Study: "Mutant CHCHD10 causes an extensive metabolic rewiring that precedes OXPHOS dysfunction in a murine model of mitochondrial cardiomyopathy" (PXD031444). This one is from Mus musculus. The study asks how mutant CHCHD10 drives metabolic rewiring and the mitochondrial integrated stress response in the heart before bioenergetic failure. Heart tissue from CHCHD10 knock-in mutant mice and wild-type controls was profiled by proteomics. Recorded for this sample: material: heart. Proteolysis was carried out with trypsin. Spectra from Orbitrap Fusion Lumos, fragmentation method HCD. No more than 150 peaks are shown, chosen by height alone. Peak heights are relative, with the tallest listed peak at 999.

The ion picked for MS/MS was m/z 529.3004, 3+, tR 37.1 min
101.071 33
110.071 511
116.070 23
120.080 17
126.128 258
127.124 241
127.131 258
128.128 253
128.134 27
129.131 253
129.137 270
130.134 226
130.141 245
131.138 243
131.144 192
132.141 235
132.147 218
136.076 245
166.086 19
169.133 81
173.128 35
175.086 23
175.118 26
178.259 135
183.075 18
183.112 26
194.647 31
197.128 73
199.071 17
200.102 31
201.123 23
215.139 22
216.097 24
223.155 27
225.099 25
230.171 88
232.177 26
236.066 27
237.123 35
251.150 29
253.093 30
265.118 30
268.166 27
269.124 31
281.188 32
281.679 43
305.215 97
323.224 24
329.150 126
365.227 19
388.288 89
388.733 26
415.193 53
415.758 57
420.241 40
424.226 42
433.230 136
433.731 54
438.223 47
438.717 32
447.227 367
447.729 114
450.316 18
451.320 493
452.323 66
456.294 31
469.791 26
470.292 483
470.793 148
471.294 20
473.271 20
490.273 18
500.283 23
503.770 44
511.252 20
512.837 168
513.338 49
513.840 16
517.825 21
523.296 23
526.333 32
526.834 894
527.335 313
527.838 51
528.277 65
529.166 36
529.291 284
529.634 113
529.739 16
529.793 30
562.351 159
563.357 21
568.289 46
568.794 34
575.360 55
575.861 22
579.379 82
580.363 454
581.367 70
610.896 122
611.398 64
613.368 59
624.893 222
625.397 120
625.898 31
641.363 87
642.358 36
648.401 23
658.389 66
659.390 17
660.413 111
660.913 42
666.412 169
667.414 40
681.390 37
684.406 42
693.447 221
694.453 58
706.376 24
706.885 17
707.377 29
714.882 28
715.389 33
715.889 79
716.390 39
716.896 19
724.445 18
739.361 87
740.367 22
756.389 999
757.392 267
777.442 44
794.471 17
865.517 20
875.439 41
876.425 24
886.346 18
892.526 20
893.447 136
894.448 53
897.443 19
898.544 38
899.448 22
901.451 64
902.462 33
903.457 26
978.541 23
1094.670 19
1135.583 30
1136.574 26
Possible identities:
- REELLDHLEK[TMTpro] [high]
PTMs: a TMTpro tag on K10
Molecular formula: C63[13C]7H117N17[15N]2O22
Monoisotopic mass: 1584.8796 Da
Precursor error: -0.2 ppm
Matched intensity: 55%
From protein: Tropomodulin-1 (Tmod1, P49813)
Stretches of unproven order: R1-E3
Fragment annotation:
110.071,H immonium
126.128,reporter
127.124,reporter
127.131,reporter
128.128,reporter
128.134,reporter
129.131,reporter
129.137,reporter
130.134,reporter
130.141,reporter
131.138,reporter
131.144,reporter
132.141,reporter
132.147,reporter
223.155,internal HL-CO
225.099,internal DH-CO
251.150,internal HL
253.093,internal DH
269.124,b2-NH3
281.679,y2-H2O²⁺
305.215,tag ion
415.193,b3
415.758,y4²⁺
438.223,b7-H2O²⁺
438.717,b7-NH3²⁺
447.227,b7²⁺
447.729,b7²⁺ M+1
451.320,y1
452.323,y1 M+1
473.271,y5²⁺
503.770,b8²⁺
511.252,b4-NH3
523.296,prec-H2O³⁺
562.351,y2-H2O
563.357,y2-H2O M+1
568.289,b9²⁺
568.794,b9²⁺ M+1
580.363,y2
581.367,y2 M+1
613.368,a5
641.363,b5
642.358,y8-NH3²⁺
693.447,y3
694.453,y3 M+1
739.361,b6-NH3
740.367,b6-NH3 M+1
756.389,b6
757.392,b6 M+1
875.439,b7-H2O
876.425,b7-NH3
893.447,b7
894.448,b7 M+1
1135.583,b9